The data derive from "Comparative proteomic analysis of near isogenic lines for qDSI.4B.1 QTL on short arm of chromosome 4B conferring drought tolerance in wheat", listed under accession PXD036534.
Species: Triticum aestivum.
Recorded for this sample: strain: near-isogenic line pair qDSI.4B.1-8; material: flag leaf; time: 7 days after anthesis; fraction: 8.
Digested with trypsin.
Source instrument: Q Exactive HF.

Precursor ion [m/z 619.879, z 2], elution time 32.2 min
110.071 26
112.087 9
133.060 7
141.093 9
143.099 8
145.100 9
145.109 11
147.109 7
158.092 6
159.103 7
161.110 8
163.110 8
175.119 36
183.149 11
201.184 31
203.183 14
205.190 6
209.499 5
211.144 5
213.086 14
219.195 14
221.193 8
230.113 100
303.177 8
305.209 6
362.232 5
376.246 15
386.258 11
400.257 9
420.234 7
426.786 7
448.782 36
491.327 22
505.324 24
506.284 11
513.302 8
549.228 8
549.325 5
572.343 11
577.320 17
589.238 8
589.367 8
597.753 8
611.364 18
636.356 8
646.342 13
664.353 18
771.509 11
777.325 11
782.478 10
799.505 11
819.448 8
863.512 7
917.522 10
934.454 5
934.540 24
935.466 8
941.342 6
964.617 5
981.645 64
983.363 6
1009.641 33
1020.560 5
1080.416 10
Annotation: 133.060 y_1; 230.113 y_2; 863.512 y_8; 376.246 b_1; 589.367 b_3; 799.505 b_5; 400.257 b_5^2+; 448.782 b_6^2+; 1009.641 b_7; 505.324 b_7^2+; 213.086 y_2-NH3; 572.343 b_3-NH3; 782.478 b_5-NH3; 771.509 a_5; 981.645 a_7; 611.364 prec-NH3^2+; 112.087 immonium R-NH3; 305.209 cleaved tag
Putative IDs: {"(itraq8)-AGRPIPIPN": "confident"}
Chemical formula: C49[13C]7H95N16[15N]O14; Monoisotopic mass: 1237.7450 Da; Intensity explained: 44%; Bond coverage: 6 of 8; Measured neutral mass: 1237.743 Da